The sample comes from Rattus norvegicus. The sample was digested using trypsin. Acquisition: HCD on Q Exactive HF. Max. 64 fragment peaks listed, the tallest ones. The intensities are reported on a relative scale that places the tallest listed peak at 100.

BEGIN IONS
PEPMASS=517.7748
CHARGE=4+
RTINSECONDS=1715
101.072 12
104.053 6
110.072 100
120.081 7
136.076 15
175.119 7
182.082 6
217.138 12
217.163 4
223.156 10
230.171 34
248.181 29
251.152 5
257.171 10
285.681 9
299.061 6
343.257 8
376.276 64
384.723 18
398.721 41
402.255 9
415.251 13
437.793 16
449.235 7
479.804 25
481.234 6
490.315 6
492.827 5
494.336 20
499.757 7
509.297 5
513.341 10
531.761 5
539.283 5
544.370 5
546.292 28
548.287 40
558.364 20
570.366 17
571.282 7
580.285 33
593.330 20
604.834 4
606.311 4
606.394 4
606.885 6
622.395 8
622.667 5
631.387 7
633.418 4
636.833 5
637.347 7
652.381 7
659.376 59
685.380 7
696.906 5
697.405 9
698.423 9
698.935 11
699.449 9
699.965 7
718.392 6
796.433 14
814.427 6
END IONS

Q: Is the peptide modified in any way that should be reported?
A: Yes, list a TMT 6/10/11-plex tag on the N-terminus, oxidation on M9, deamidation on N11 and a TMT 6/10/11-plex tag on K14.

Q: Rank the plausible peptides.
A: (tmt)-GQMLHIPTM(ox)EN(deam)GHK(tmt)
ID confidence: confident, 98%

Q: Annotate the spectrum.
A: 376.276 = y1, 513.341 = y2, 257.171 = y2²⁺, 285.681 = y3²⁺, 685.380 = y4, 814.427 = y5, 481.234 = y6²⁺, 531.761 = y7²⁺, 580.285 = y8²⁺, 636.833 = y9²⁺, 415.251 = b2, 546.292 = b3, 659.376 = b4, 796.433 = b5, 398.721 = b5²⁺, 449.235 = y6-CH4SO²⁺, 499.757 = y7-CH4SO²⁺, 548.287 = y8-CH4SO²⁺, 571.282 = y8-H2O²⁺, 223.156 = int. LH-CO, 251.152 = int. LH, 101.072 = Q immonium, 104.053 = M immonium, 110.072 = H immonium, 230.171 = intact tag

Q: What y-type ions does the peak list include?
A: y1, y2, y3, y4, y5, y6, y7, y8 and y9.